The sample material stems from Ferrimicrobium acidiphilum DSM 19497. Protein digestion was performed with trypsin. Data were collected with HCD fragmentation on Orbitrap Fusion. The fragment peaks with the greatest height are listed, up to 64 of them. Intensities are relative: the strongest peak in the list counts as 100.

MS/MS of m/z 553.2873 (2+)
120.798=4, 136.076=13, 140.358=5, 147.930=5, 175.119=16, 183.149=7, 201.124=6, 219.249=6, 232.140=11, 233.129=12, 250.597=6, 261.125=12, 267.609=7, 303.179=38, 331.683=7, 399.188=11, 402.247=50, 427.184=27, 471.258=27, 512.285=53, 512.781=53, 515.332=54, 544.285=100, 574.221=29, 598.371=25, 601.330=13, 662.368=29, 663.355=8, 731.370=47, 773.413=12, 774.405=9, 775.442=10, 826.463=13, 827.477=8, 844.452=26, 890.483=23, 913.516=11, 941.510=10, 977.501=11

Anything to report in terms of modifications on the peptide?
Yes, specifically oxidation on M5.

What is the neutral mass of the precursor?
The calculation (m/z − 1.00728) × 2 returns 1104.560 Da.

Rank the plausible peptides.
QSDLM(+15.99)IVAGR (prob. 99%)

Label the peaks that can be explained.
m/z 175.119: y1
m/z 232.140: y2
m/z 261.125: int. LM(+15.99)
m/z 303.179: y3
m/z 331.683: y6 2+
m/z 402.247: y4
m/z 427.184: b4-NH3
m/z 515.332: y5
m/z 544.285: p-H2O 2+
m/z 574.221: b5-NH3
m/z 598.371: y6-CH4SO
m/z 662.368: y6
m/z 775.442: y7
m/z 890.483: y8
m/z 913.516: y9-CH4SO
m/z 977.501: y9

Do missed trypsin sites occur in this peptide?
Zero missed sites.

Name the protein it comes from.
NADH-quinone oxidoreductase subunit B (nqo6, A0A0D8FYQ3), residues 65 to 74.

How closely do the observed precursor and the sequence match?
Since the calculated m/z is 553.2871, the error works out to +0.3 ppm.